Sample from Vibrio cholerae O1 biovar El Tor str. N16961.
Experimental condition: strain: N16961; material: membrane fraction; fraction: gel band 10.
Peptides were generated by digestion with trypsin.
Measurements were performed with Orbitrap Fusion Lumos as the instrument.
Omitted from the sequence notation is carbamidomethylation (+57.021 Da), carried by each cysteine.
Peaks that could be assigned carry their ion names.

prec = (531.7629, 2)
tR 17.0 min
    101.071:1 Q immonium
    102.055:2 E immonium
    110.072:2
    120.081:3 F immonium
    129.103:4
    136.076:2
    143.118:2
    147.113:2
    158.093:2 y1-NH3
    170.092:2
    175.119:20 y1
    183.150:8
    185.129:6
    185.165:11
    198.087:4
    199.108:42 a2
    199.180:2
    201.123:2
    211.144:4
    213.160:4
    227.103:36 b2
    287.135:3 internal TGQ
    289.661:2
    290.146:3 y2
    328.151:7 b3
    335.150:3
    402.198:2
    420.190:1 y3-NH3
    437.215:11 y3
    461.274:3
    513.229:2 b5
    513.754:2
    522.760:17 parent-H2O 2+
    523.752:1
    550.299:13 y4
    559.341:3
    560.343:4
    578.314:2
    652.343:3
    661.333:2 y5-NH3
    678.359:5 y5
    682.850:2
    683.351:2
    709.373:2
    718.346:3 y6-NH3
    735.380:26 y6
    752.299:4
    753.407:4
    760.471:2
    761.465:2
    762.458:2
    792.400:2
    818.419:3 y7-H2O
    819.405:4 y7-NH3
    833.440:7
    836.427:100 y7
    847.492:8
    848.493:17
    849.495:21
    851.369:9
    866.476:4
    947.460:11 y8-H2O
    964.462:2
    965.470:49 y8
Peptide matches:
1. PETGQLFDR - 99%
PTMs: none
Theoretical neutral mass: 1061.5142 Da
Error: -2.8 ppm
Intensity explained: 69%
Protein: Serine/threonine kinase YeaG (VC_1872, Q9KQX5)
Neutral mass: 1061.511 Da
Order not shown by the fragments: none